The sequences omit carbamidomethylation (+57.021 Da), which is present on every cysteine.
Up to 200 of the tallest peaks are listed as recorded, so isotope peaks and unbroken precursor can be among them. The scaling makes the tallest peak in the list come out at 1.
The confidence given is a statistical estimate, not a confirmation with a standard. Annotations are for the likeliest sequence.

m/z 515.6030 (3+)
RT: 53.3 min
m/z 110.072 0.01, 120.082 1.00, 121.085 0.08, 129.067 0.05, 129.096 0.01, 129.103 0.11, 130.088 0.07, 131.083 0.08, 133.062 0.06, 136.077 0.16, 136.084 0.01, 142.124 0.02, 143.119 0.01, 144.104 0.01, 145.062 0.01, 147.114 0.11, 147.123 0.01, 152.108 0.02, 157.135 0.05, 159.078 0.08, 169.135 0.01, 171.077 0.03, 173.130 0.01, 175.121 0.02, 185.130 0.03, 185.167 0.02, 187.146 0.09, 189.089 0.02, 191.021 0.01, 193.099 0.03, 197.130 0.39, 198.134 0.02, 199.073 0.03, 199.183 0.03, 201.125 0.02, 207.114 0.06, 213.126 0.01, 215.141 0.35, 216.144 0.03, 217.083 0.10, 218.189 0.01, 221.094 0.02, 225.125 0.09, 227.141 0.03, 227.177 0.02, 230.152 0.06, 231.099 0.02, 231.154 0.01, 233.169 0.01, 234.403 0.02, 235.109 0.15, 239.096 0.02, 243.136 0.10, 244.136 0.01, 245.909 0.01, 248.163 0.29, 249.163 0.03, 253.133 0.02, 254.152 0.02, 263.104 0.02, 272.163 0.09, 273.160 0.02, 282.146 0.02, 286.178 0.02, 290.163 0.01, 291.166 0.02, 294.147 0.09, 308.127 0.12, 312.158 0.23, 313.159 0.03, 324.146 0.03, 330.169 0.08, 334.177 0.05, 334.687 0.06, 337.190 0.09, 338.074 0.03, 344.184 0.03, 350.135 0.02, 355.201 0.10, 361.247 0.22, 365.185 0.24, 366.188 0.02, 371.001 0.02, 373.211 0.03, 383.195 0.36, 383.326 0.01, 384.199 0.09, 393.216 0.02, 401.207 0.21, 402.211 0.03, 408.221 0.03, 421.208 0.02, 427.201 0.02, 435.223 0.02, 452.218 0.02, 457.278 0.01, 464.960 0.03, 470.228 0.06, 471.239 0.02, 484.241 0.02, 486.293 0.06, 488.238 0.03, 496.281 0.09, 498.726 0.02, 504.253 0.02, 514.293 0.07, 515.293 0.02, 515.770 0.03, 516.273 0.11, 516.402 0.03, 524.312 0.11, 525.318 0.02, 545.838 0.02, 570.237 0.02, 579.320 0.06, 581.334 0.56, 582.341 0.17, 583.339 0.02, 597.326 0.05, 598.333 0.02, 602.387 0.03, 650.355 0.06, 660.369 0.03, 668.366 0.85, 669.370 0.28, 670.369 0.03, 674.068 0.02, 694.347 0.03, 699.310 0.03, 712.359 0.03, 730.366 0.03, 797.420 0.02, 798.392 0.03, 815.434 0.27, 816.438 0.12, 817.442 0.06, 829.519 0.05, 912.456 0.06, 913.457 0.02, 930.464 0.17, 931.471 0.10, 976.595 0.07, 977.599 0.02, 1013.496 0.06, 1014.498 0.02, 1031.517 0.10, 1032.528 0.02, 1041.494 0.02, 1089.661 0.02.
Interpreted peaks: 120.082 (immonium F); 668.366 (y6); 581.334 (y5); 383.195 (b4-H2O); 215.141 (a2); 248.163 (y2); 669.370 (y6 isotope); 815.434 (y7); 312.158 (b3-H2O); 361.247 (y3); 401.207 (b4); 930.464 (y8); 582.341 (y5 isotope); 136.077 (immonium Y); 235.109 (FS internal); 816.438 (y7 isotope); 308.127 (SGY internal); 147.114 (y1); 524.312 (y4); 129.103 (y1-H2O); 1031.517 (y9); 243.136 (b2); 931.471 (y8 isotope); 217.083 (TD internal); 272.163 (ISA internal); 384.199 (b4-H2O isotope); 225.125 (b2-H2O); 496.281 (b5-H2O); 159.078 (SA internal); 330.169 (b3); 131.083 (SA-CO internal); 121.085 (immonium F isotope); 130.088 (y1-NH3); 230.152 (y2-H2O); 912.456 (y8-H2O); 207.114 (FS-CO internal); 650.355 (y6-H2O); 334.687 (y6++); 817.442 (y7 2nd isotope); 1013.496 (y9-H2O); 597.326 (b6-H2O); 157.135 (AL-CO internal); 334.177 (GYL internal); 408.221 (y7++); 313.159 (b3-H2O isotope); 670.369 (y6 2nd isotope); 249.163 (y2 isotope); 402.211 (b4 isotope); 730.366 (b7); 373.211 (a4); 185.130 (AL internal); 199.073 (TD-H2O internal); 193.099 (GY-CO internal); 216.144 (a2 isotope); 712.359 (b7-H2O); 583.339 (y5 2nd isotope); 913.457 (y8-H2O isotope); 421.208 (SGYL internal); 525.318 (y4 isotope); 1032.528 (y9 isotope); 797.420 (y7-H2O); 189.089 (TD-CO internal); 1014.498 (y9-H2O isotope); 263.104 (DF internal); 598.333 (b6-H2O isotope); 221.094 (GY internal); 254.152 (ISA-H2O internal); 350.135 (DFS internal); 286.178 (ALT internal); 201.125 (IS internal); 145.062 (SG internal); 173.130 (IS-CO internal); 231.154 (y2-H2O isotope)
Candidates, best first: {"EISALTDFSGYLTK": "99%"}
Modifications: none
Formula: C70H109N15O24
Monoisotopic mass: 1543.7770 Da
Mass error: +6.6 ppm
Intensity explained: 75%
Protein's organism: Homo sapiens
Precursor neutral mass: 1543.787 Da
Residues whose order the peaks leave open: E1-I2

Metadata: The material is from Homo sapiens. Proteolysis: trypsin. Frag. method: HCD.